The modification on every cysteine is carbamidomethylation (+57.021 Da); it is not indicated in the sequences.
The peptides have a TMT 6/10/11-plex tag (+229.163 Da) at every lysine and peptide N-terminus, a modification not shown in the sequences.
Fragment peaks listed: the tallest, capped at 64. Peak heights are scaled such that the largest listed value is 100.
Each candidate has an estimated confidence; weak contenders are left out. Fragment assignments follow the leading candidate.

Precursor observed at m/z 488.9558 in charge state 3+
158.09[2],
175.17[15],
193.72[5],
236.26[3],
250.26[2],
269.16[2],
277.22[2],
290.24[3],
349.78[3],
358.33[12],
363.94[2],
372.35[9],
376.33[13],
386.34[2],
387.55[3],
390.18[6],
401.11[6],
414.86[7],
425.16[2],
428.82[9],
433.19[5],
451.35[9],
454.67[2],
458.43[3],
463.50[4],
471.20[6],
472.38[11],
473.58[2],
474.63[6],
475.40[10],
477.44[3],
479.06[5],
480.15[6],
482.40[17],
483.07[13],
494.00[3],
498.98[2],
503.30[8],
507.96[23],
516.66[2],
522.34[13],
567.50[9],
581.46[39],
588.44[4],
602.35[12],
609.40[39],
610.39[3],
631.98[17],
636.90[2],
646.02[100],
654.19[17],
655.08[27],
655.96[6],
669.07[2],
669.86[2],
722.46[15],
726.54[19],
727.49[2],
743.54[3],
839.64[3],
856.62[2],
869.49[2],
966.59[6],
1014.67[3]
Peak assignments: [(175.17, "y1"), (193.72, "b1^2+"), (358.33, "a1"), (372.35, "b4^2+"), (386.34, "b1"), (428.82, "b5^2+"), (451.35, "y3"), (463.50, "b6-H2O^2+"), (472.38, "b6^2+"), (482.40, "b2-NH3"), (483.07, "p-H2O^3+"), (498.98, "b7-H2O^2+"), (507.96, "b7^2+"), (522.34, "y4"), (581.46, "b8^2+"), (609.40, "y5"), (610.39, "y5 isotope"), (636.90, "b9-H2O^2+"), (646.02, "b9^2+"), (722.46, "y6"), (726.54, "b4-NH3"), (727.49, "b4-NH3 isotope"), (743.54, "b4"), (839.64, "b5-NH3"), (856.62, "b5"), (869.49, "y7"), (966.59, "y8"), (1014.67, "b7")]
Plausible peptides:
1) RLPFLSAFER 99%
Chemical formula: C66[13C]4H110N17[15N]O16
Theoretical neutral mass: 1463.8452 Da
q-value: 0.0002
From protein: E3 SUMO-protein ligase ZBED1 (ZBED1, O96006)
Protein's organism: Homo sapiens
Neutral mass: 1463.846 Da

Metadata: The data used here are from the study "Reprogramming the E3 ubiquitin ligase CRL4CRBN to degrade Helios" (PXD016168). Sample: Homo sapiens. Recorded for this sample: run type: fraction series; strain: Jurkat; material: cells; health: T-cell acute lymphoblastic leukemia cell line; time: 4 hours; tmt channels: vehicle (DMSO) x3, ALV1 1 µM, ALV2 1 µM; fraction: 20. Cleaved with trypsin. How were the spectra acquired? On Orbitrap Fusion Lumos, using CID. Fragments were measured at unit resolution, so match them within 0.5 m/z.